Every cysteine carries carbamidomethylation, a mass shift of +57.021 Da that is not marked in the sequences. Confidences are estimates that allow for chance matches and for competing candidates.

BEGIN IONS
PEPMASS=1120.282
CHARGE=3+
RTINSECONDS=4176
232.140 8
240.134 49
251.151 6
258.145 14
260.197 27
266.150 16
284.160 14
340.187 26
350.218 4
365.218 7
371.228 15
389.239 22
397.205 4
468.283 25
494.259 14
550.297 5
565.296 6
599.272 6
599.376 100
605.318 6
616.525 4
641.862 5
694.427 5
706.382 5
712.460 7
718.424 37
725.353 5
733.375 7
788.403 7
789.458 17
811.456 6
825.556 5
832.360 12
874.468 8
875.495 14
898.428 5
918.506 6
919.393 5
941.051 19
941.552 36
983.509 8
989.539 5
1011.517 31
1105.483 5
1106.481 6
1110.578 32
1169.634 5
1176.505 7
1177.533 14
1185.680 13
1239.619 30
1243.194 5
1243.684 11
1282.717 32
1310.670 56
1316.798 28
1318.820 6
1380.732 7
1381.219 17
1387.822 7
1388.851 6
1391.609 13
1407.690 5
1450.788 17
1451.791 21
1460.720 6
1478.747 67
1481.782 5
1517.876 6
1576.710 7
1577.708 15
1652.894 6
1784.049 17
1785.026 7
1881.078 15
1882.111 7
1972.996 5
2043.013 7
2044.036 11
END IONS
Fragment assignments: 599.38 (y5); 1478.75 (b15); 1310.67 (b13); 240.13 (int APA); 718.42 (int PKEHLI); 941.55 (y17^2+ isotope); 1110.58 (b11); 1011.52 (b10); 1239.62 (b12); 1316.80 (y11); 260.20 (y2); 340.19 (int PIE); 468.28 (int PIEK); 389.24 (y3); 941.05 (y17^2+); 1784.05 (y16); 266.15 (int PAP); 371.23 (y3-18); 1881.08 (y17); 258.15 (int KE); 284.16 (b3-18); 494.26 (int PPAVE); 983.51 (a10); 874.47 (b9); 788.40 (b16^2+); 2043.01 (b21); 365.22 (int PPAV); 1387.82 (y12); 1380.73 (b27^2+); 712.46 (y6); 565.30 (int PPAVEA); 1460.72 (b15-18); 251.15 (int LH); 694.43 (y12^2+); 1407.69 (b14); 825.56 (y7); 1243.19 (y23^2+); 397.21 (int VEAP); 350.22 (int VLH)
Peptide matches: {"STLTSDGVLHVEAPAPPAVEAPKEHLIPIEKL": "good, 90%"}
Mods: none | Elemental formula: C152H248N38O47 | Monoisotopic mass: 3357.8184 Da | From protein: SHSP domain-containing protein (DPMN_089062, A0A9D4KV85)

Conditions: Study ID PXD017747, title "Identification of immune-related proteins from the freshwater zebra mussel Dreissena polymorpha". Species sampled: Dreissena polymorpha. Enzymatic digestion was performed using trypsin. MS used: Q Exactive HF.